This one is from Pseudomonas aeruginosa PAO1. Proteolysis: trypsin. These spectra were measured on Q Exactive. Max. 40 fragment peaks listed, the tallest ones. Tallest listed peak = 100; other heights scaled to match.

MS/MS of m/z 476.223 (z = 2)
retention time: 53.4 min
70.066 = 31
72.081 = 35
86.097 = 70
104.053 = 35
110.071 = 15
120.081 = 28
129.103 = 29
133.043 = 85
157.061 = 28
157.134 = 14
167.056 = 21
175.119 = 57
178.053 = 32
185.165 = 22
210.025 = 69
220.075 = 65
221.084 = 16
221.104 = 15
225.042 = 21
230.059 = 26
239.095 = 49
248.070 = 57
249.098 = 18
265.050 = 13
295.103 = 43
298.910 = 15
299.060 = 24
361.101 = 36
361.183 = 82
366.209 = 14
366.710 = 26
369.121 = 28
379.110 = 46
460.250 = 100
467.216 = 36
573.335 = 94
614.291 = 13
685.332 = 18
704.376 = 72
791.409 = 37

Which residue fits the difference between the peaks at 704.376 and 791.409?
The residue mass of serine (S) is 87.032, which matches the gap of 87.033.

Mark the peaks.
y1 +R = 175.12, y3 +GE = 361.18, y4 +V = 460.25, y5 +L = 573.34, y6 +M = 704.38, y7 +S = 791.41, b2 +C(cam)S = 248.07, b3 +M = 379.11, b2-H2O = 230.06, b3-H2O = 361.10, a1 = 133.04, a2 = 220.08, p-H2O^2 = 467.22, immonium V = 72.08, immonium L/I = 86.10, immonium M = 104.05

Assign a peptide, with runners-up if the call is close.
{"C(cam)SMLVGER": 0.99}

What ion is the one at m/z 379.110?
The m/z 379.110 peak is b3, meaning the first 3 residues (CSM), charge 1+.

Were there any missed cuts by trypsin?
No missed sites.